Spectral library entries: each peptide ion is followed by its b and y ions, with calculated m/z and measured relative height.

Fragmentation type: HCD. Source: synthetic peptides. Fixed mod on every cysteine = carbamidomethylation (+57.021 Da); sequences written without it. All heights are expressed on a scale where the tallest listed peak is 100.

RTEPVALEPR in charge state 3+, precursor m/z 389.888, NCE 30
- 175.119 [21] <y1>
- 242.629 [2] <b4²⁺>
- 257.653 [2] <y4²⁺>
- 258.156 [8] <b2>
- 272.172 [91] <y2>
- 387.199 [100] <b3>
- 401.214 [20] <y3>
- 484.251 [59] <b4>
- 514.298 [39] <y4>
- 583.320 [32] <b5>
- 585.336 [83] <y5>
- 654.357 [21] <b6>
- 684.404 [5] <y6>
- 767.441 [2] <b7>

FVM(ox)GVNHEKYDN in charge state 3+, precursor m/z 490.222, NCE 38
- 133.061 [100] <y1>
- 247.144 [59] <b2>
- 248.088 [54] <y2>
- 334.648 [2] <y5²⁺>
- 394.180 [12] <b3>
- 403.177 [20] <y6²⁺>
- 411.151 [16] <y3>
- 451.201 [5] <b4>
- 460.199 [15] <y7²⁺>
- 465.711 [2] <b8²⁺>
- 509.733 [7] <y8²⁺>
- 538.244 [26] <y9²⁺>
- 539.246 [33] <y4>
- 611.761 [14] <y10²⁺>
- 661.296 [2] <y11²⁺>
- 668.289 [17] <y5>
- 805.348 [17] <y6>
- 919.390 [15] <y7>
- 1018.459 [3] <y8>
- 1075.480 [9] <y9>

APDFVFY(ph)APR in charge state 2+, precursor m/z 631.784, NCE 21
- 169.097 [9] <b2>
- 272.172 [8] <y2>
- 284.124 [18] <b3>
- 343.209 [8] <y3>
- 416.691 [2] <y6²⁺>
- 431.193 [31] <b4>
- 530.261 [54] <b5>
- 547.739 [4] <y8²⁺>
- 586.238 [27] <y4>
- 596.265 [50] <y9²⁺>
- 677.329 [12] <b6>
- 733.307 [100] <y5>
- 832.375 [47] <y6>
- 920.359 [5] <b7>
- 979.444 [15] <y7>
- 991.396 [9] <b8>
- 1094.471 [17] <y8>

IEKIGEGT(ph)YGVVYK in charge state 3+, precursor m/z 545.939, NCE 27
- 147.113 [27] <y1>
- 243.134 [42] <b2>
- 271.171 [2] <b5²⁺>
- 310.176 [34] <y2>
- 364.203 [3] <b7²⁺>
- 364.703 [9] <y6²⁺>
- 371.229 [15] <b3>
- 409.245 [24] <y3>
- 484.313 [7] <b4>
- 508.313 [8] <y4>
- 565.334 [70] <y5>
- 576.752 [4] <y10²⁺>
- 633.294 [11] <y11²⁺>
- 670.377 [7] <b6>
- 697.342 [100] <y12²⁺>
- 727.398 [14] <b7>
- 728.398 [45] <y6>
- 761.863 [90] <y13²⁺>
- 966.433 [6] <y8>
- 1152.497 [11] <y10>
- 1265.581 [8] <y11>

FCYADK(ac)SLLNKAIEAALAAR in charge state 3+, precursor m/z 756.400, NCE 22
- 175.119 [1] <y1>
- 246.156 [4] <y2>
- 308.106 [32] <b2>
- 317.193 [5] <y3>
- 430.277 [7] <y4>
- 471.170 [5] <b3>
- 501.314 [9] <y5>
- 507.309 [2] <y10²⁺>
- 542.207 [5] <b4>
- 564.330 [5] <y11²⁺>
- 572.352 [12] <y6>
- 620.872 [6] <y12²⁺>
- 657.234 [2] <b5>
- 677.414 [2] <y13²⁺>
- 691.842 [4] <b11²⁺>
- 701.394 [25] <y7>
- 720.930 [10] <y14²⁺>
- 727.361 [27] <b12²⁺>
- 783.903 [13] <b13²⁺>
- 805.983 [14] <y15²⁺>
- 814.478 [12] <y8>
- 827.339 [3] <b6>
- 848.424 [11] <b14²⁺>
- 863.497 [16] <y16²⁺>
- 883.943 [9] <b15²⁺>
- 885.515 [6] <y9>
- 899.015 [33] <y17²⁺>
- 919.461 [8] <b16²⁺>
- 976.003 [4] <b17²⁺>
- 980.547 [100] <y18²⁺>
- 1011.522 [4] <b18²⁺>
- 1060.562 [6] <y19²⁺>
- 1140.539 [1] <b9>

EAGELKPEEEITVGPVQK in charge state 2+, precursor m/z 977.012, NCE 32
- 147.113 [6] <y1>
- 201.087 [6] <b2>
- 258.108 [18] <b3>
- 275.171 [23] <y2>
- 374.240 [3] <y3>
- 387.151 [54] <b4>
- 471.293 [33] <y4>
- 500.235 [25] <b5>
- 528.314 [100] <y5>
- 556.759 [2] <b10²⁺>
- 627.382 [22] <y6>
- 628.330 [6] <b6>
- 663.351 [6] <y12²⁺>
- 725.383 [3] <b7>
- 727.398 [19] <y13²⁺>
- 728.430 [29] <y7>
- 783.940 [4] <y14²⁺>
- 841.514 [8] <y8>
- 854.425 [3] <b8>
- 876.973 [3] <y16²⁺>
- 912.491 [3] <y17²⁺>
- 970.557 [6] <y9>
- 1099.599 [6] <y10>
- 1112.511 [6] <b10>
- 1225.595 [6] <b11>
- 1228.642 [4] <y11>
- 1325.695 [97] <y12>
- 1425.711 [8] <b13>
- 1453.790 [12] <y13>
- 1482.732 [5] <b14>
- 1566.874 [3] <y14>
- 1678.853 [2] <b16>